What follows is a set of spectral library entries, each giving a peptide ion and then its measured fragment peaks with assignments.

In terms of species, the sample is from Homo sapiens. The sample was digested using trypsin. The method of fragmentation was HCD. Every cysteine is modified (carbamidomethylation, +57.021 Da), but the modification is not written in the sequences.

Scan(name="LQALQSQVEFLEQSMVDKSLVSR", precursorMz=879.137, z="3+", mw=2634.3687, ions={101.072: (107, "immonium Q"), 120.082: (72, "immonium F"), 131.119: 386, 136.077: 74, 157.135: (77, "int(AL-CO)"), 185.130: (67, "int(AL)"), 208.098: 71, 216.099: (82, "int(QS)"), 225.125: (234, "b2-NH3"), 242.151: (999, "b2"), 262.152: (85, "y2"), 313.189: (946, "b3"), 398.278: (75, "a4"), 426.274: (125, "b4"), 561.339: (100, "y5"), 689.436: (179, "y6"), 804.464: (138, "y7"), 819.935: (85, "y14++"), 835.773: 70, 884.457: (141, "y15++"), 884.956: (180, "y15++ M+1"), 903.540: (79, "y8"), 933.990: (146, "y16++"), 998.026: (99, "y17++"), 998.523: (152, "y17++ M+1"), 1034.568: (98, "y9"), 1041.540: (488, "y18++"), 1096.560: (86, "y19-H2O++"), 1097.060: (218, "y19-NH3++"), 1105.569: (342, "y19++"), 1121.605: (156, "y10"), 1162.113: (222, "y20++"), 1189.119: (89, "y21-NH3++"), 1197.633: (460, "y21++"), 1198.130: (759, "y21++ M+1"), 1249.666: (105, "y11"), 1378.710: (167, "y12"), 1491.790: (86, "y13"), 1638.870: (76, "y14"), 1767.916: (78, "y15")})
Confidence in the match: 0.99

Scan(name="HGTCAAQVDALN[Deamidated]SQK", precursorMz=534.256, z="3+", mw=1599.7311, ions={183.112: 59, 185.165: 197, 200.103: (78, "int(AQ)"), 213.159: 74, 228.586: (63, "b4++"), 251.149: 157, 257.160: (41, "y2-H2O"), 258.144: (41, "y2-NH3"), 264.106: (238, "b5++"), 284.160: 77, 299.624: (221, "b6++"), 313.159: 61, 362.202: (254, "y3"), 363.652: (82, "b7++"), 365.155: 103, 397.172: 76, 402.199: 63, 456.165: (248, "b4"), 477.231: (260, "y4"), 499.207: (90, "a5"), 520.272: 103, 527.203: (999, "b5"), 570.248: (81, "a6"), 580.226: (103, "b6-H2O"), 590.312: (233, "y5"), 598.240: (633, "b6"), 615.267: 149, 619.337: 62, 660.367: 79, 661.351: (415, "y6"), 708.290: (84, "b7-H2O"), 714.347: 41, 726.297: (708, "b7"), 758.371: (67, "y7-H2O"), 775.396: 167, 776.379: (826, "y7"), 825.369: (40, "b8"), 875.449: (440, "y8"), 986.481: (113, "y9-NH3"), 1003.504: (82, "y9")})
Confidence in the match: 0.99

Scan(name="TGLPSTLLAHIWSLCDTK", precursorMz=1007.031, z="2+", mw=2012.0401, ions={110.072: (247, "immonium H"), 120.081: 161, 126.055: 153, 129.102: (359, "y1-H2O"), 136.075: 178, 138.055: 445, 141.102: 112, 168.066: 173, 169.097: 64, 183.149: 130, 186.077: 59, 199.107: 60, 204.086: 153, 227.103: 133, 248.160: (335, "y2"), 252.108: 64, 268.129: 136, 523.218: (156, "y4"), 636.303: (122, "y5"), 703.378: 114, 723.331: (171, "y6"), 871.450: (999, "y15++"), 909.416: (374, "y7"), 927.984: (58, "y16++"), 991.546: (108, "b10"), 998.014: (70, "prec-H2O++"), 1022.488: (176, "y8"), 1104.622: (125, "b11"), 1159.563: (377, "y9"), 1230.601: (339, "y10"), 1231.586: 188, 1290.671: 61, 1343.677: (303, "y11"), 1344.646: 156, 1456.766: (99, "y12"), 1457.723: 118, 1494.733: 90, 1741.897: (214, "y15"), 1742.854: 67, 1765.837: 119})
Confidence in the match: 0.99